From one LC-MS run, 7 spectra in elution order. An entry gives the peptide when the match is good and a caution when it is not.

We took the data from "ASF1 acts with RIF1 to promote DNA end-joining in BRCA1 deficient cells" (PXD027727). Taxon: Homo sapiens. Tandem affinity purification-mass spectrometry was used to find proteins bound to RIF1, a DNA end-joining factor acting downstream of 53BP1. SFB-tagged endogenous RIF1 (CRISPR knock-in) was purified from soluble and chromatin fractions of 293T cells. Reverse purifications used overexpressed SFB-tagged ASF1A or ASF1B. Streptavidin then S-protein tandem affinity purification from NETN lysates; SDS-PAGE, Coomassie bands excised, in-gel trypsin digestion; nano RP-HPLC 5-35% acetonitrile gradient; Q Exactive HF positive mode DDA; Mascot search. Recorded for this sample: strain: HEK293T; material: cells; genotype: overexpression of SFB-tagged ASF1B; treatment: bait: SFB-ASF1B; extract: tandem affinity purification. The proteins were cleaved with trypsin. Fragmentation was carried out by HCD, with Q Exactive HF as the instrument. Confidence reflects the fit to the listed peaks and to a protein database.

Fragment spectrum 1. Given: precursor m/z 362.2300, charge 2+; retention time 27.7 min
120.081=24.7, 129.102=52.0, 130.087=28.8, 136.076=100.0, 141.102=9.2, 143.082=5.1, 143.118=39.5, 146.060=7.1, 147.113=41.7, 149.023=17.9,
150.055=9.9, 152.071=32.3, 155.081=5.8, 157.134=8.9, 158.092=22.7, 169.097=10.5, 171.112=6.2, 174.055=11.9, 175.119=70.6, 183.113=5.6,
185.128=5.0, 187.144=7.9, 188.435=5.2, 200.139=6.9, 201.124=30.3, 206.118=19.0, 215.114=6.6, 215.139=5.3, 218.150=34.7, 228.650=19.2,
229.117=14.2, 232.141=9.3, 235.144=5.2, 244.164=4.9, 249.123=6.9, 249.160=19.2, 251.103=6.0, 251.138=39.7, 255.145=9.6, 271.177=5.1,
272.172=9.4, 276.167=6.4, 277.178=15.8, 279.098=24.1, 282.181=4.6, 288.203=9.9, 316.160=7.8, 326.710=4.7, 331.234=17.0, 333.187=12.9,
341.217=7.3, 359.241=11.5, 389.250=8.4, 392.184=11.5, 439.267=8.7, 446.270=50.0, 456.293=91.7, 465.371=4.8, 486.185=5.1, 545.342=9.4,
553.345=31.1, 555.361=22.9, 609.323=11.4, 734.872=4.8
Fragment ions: no ion series assigned
Best hit: no confident match

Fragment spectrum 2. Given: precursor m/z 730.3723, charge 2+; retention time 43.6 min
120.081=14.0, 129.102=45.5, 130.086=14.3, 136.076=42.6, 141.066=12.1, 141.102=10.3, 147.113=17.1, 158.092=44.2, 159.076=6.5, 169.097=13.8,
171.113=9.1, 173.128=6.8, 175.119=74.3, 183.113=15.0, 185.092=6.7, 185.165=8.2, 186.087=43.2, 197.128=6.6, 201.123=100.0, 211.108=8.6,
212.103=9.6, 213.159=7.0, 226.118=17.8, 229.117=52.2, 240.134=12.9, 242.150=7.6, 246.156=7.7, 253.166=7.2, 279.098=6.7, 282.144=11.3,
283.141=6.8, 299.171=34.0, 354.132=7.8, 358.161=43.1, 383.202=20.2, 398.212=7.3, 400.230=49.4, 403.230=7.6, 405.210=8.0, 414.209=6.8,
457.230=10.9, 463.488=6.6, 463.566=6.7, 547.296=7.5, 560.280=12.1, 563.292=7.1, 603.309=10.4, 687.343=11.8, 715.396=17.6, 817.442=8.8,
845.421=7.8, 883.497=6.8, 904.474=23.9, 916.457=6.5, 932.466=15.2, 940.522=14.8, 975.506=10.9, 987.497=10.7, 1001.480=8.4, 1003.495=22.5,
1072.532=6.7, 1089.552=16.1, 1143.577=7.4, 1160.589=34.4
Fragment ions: no ion series assigned
Best hit: unassigned

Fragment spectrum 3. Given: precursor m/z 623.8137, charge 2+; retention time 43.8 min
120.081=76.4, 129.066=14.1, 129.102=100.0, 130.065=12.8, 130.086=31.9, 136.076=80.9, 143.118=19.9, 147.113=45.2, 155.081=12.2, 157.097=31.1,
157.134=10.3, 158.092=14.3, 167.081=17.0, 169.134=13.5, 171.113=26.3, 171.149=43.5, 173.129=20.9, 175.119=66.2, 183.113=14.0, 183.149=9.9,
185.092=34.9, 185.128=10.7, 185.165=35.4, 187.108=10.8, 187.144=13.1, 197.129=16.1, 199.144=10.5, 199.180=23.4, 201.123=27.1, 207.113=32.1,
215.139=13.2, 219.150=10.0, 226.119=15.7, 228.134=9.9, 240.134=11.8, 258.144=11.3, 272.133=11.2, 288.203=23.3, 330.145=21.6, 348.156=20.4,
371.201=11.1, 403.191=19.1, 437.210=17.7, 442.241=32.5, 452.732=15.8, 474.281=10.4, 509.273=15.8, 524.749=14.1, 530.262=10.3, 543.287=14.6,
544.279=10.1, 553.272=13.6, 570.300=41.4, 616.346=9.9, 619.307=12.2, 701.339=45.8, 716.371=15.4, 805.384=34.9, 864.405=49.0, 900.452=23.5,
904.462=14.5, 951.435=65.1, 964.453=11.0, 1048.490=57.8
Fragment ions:
y1 +R	175.119
y2 +N(-nh3)	272.133
y3 +V	371.201
y4 +A	442.241
y5 +Q	570.300
y6 +M	701.339
y7 +Y	864.405
y8 +S	951.435
y9 +P	1048.490
y9^2	524.749
b2 +VV	199.144
b7	805.384
y1-NH3	158.092
y5-NH3	553.272
a2	171.149
internal PSY-H2O	330.145
internal PSY	348.156
Imm-Y	136.076
Best hit: VVPSYMQAVN(-nh3)R [75%]

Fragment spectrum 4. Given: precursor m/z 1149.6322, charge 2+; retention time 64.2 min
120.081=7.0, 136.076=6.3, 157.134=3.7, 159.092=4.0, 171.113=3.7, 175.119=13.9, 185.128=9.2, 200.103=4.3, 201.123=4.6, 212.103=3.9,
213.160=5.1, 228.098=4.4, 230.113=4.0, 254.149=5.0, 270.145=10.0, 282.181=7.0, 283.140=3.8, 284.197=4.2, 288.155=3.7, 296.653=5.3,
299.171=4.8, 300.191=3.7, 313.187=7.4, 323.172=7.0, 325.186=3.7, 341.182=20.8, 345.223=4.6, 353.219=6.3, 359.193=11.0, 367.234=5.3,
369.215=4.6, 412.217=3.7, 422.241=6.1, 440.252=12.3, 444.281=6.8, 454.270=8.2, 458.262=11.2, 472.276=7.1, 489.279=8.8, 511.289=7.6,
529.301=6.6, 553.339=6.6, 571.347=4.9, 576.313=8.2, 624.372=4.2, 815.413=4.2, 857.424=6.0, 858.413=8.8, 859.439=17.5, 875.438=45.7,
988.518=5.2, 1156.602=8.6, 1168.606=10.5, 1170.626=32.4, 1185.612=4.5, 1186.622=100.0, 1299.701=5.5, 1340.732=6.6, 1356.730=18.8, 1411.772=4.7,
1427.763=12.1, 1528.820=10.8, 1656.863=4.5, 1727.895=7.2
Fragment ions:
y1 +R	175.119
y3 +GL	345.223
y5 +GS	489.279
y6 +S	576.313
y8 +PW(ox)	875.438
y9 +L	988.518
y11 +PT	1186.622
y12 +I	1299.701
y13 +G	1356.730
y14 +A	1427.763
y15 +T	1528.820
y16 +Q	1656.863
y17 +A	1727.895
b2 +IA	185.128
b4 +SS	359.193
b5 +I	472.276
b6 +V	571.347
y8-H2O	857.424
y8-NH3	858.413
y11-H2O	1168.606
b3-H2O	254.149
b4-H2O	341.182
b5-H2O	454.270
b6-H2O	553.339
b7-H2O	624.372
a2	157.134
a5	444.281
internal VA	171.113
internal AQ	200.103
internal SI	201.123
internal QT-H2O	212.103
internal IV	213.160
internal QT	230.113
internal SSI-H2O	270.145
internal SIV-H2O	282.181
internal IVA	284.197
internal SSI	288.155
internal VAQ	299.171
internal SIV	300.191
internal GIPT	369.215
Imm-W	159.092
Best hit: IASSIVAQTAGIPTLPW(ox)SGSGLR [60%]; or IASSIVAQTAGIPTLP(ox)WSGSGLR [15%]
The fragments leave the site open.

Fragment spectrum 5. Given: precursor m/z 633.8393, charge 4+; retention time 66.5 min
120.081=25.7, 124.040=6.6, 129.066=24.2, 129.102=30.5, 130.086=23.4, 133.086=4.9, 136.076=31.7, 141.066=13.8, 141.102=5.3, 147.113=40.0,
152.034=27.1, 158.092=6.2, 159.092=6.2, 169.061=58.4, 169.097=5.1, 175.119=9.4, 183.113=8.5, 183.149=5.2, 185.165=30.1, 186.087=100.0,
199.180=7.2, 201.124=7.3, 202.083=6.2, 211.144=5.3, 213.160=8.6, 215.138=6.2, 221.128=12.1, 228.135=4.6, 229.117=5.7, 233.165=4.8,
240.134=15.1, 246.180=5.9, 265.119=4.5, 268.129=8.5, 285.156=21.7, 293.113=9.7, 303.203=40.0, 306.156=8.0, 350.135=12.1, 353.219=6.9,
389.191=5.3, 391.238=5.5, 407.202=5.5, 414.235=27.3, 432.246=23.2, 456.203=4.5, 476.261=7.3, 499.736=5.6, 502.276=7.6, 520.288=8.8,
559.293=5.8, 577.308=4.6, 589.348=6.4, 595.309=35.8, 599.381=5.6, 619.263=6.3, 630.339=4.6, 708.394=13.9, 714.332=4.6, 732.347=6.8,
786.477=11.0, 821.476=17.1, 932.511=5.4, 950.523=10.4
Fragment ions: no ion series assigned
Best hit: not identified

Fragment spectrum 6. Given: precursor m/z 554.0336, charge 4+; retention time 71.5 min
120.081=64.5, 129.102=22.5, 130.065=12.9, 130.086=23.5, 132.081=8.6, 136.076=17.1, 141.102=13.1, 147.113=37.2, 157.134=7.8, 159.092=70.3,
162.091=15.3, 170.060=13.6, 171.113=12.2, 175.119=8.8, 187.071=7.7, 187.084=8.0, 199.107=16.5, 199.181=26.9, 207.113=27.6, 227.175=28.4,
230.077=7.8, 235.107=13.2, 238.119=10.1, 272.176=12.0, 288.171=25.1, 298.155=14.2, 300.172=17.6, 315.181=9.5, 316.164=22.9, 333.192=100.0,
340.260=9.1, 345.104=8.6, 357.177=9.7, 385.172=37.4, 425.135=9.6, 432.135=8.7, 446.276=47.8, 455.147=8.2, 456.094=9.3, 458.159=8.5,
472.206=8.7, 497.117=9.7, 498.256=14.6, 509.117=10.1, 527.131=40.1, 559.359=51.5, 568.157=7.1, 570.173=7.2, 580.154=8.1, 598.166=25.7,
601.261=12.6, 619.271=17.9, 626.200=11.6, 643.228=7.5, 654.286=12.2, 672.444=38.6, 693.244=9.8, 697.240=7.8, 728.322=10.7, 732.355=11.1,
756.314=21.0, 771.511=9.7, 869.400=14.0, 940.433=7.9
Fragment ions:
y1 +K	147.113
y2 +W	333.192
y3 +L	446.276
y4 +L	559.359
y5 +I	672.444
y6 +V	771.511
b2 +FS	235.107
b6	643.228
b7 +I	756.314
b8 +L	869.400
b9 +A	940.433
y1-H2O	129.102
y1-NH3	130.086
y2-H2O	315.181
y2-NH3	316.164
a2	207.113
a7	728.322
internal AV	171.113
internal DA	187.071
internal PT	199.107
internal IL-CO	199.181
internal IL	227.175
internal GGD	230.077
internal LW-CO	272.176
internal LW	300.172
internal ILL	340.260
internal GGDD	345.104
Imm-F	120.081
Imm-W	159.092
Best hit: FSPTGEILASGGDDAVILLWK with an aluminium ion in place of three protons (+23.958 Da) (unlocalised) [90%]

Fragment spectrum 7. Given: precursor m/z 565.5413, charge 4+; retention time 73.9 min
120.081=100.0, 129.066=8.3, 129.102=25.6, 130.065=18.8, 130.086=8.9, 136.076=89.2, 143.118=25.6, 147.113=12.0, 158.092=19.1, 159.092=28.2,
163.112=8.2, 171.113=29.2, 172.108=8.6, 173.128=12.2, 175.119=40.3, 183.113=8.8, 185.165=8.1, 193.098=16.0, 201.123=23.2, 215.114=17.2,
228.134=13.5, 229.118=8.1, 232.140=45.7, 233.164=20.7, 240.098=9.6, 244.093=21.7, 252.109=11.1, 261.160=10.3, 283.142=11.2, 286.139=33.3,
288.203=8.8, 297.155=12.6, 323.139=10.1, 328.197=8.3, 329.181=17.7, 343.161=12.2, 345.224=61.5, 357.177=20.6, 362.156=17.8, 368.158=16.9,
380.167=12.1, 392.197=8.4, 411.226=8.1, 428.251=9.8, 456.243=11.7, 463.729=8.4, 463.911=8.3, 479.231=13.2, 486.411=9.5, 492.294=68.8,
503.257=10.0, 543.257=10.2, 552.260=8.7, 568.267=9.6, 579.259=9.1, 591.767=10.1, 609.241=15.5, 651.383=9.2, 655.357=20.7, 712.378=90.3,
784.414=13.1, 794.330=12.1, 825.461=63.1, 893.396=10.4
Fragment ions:
y1 +R	175.119
y2 +G	232.140
y3 +I	345.224
y4 +F	492.294
y5 +Y	655.357
y6 +G	712.378
y7 +L	825.461
b2 +LG	171.113
b3 +D	286.139
b4 +A	357.177
b5 +V	456.243
b6 +E(al)	609.241
b8 +QG	794.330
b9 +V	893.396
y1-NH3	158.092
y2-NH3	215.114
y3-NH3	328.197
a2	143.118
a4	329.181
a5	428.251
internal TV-CO	173.128
internal TV-H2O	183.113
internal TV	201.123
internal IN	228.134
internal FI-CO	233.164
internal GDA	244.093
internal FI	261.160
internal GDAV	343.161
internal GYF	368.158
Imm-F	120.081
Imm-Y	136.076
Best hit: LGDAVEQGVINNTVLGYFIGR with an aluminium ion in place of three protons (+23.958 Da); the site is not settled [90%]